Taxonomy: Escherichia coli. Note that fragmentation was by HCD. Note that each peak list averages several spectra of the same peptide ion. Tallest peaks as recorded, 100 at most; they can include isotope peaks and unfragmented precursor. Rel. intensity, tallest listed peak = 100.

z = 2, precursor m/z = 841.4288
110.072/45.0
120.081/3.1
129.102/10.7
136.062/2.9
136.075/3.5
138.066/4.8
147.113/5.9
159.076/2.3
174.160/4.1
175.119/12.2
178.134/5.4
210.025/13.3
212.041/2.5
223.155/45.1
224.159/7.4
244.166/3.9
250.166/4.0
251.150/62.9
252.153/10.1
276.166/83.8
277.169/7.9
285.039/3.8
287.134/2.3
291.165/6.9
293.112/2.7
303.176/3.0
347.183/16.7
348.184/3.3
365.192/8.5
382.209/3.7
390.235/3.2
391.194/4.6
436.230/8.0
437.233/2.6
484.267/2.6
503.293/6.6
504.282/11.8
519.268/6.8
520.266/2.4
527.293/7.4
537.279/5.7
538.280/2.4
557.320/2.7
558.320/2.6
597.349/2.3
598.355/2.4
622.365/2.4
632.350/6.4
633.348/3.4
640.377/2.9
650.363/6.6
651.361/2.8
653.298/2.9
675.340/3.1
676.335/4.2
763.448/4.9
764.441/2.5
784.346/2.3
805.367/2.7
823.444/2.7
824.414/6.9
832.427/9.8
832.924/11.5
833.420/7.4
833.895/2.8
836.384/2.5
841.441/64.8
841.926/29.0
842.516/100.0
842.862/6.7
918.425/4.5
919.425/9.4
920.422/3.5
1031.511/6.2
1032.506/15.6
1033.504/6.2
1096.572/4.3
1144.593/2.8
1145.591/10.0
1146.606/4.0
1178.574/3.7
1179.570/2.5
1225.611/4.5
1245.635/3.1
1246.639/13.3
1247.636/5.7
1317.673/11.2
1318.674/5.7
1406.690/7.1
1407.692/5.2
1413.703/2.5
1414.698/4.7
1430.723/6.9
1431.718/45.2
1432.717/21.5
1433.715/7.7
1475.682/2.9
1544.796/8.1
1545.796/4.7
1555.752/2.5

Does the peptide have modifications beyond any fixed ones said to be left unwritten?
Yes, as follows: deamidation on N13.

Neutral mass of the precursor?
1680.843 Da = 2 × (m/z − 1.00728).

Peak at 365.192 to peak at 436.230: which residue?
The step is 71.038; alanine (A) has residue mass 71.037 and matches it.

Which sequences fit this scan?
* HLNATIINEGDIN[Deamidated]TR (0.99)

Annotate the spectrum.
175.119 -> y1; 276.166 -> y2; 391.194 -> y3; 504.282 -> y4; 676.335 -> y6; 805.367 -> y7; 919.425 -> y8; 1032.506 -> y9; 1145.591 -> y10; 1246.639 -> y11; 1317.673 -> y12; 1431.718 -> y13; 1544.796 -> y14; 251.150 -> b2; 365.192 -> b3; 436.230 -> b4; 537.279 -> b5; 650.363 -> b6; 763.448 -> b7; 1178.574 -> b11; 1406.690 -> b13; 1413.703 -> y13-H2O; 1414.698 -> y13-NH3; 347.183 -> b3-H2O; 519.268 -> b5-H2O; 632.350 -> b6-H2O; 223.155 -> a2; 622.365 -> a6; 832.427 -> precursor-H2O 2+; 832.924 -> precursor-NH3 2+; 841.441 -> precursor 2+; 287.134 -> internal-NAT; 110.072 -> H immonium; 224.159 -> a2 M+1; 252.153 -> b2 M+1; 277.169 -> y2 M+1; 348.184 -> b3-H2O M+1; 437.233 -> b4 M+1; 520.266 -> b5-H2O M+1; 538.280 -> b5 M+1; 633.348 -> b6-H2O M+1; 651.361 -> b6 M+1; 764.441 -> b7 M+1; 833.420 -> precursor-NH3 2+ M+1; 920.422 -> y8 M+1; 1033.504 -> y9 M+1; 1146.606 -> y10 M+1; 1179.570 -> b11 M+1; 1247.636 -> y11 M+1; 1318.674 -> y12 M+1; 1407.692 -> b13 M+1; 1432.717 -> y13 M+1; 1433.715 -> y13 M+2; 1545.796 -> y14 M+1

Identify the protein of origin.
Phosphate acetyltransferase (pta, P0A9M8), residues 238 to 252.

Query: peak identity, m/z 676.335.
The ion y6 gives the peak at m/z 676.335; it corresponds to the last 6 residues (GDINTR), charge 1+.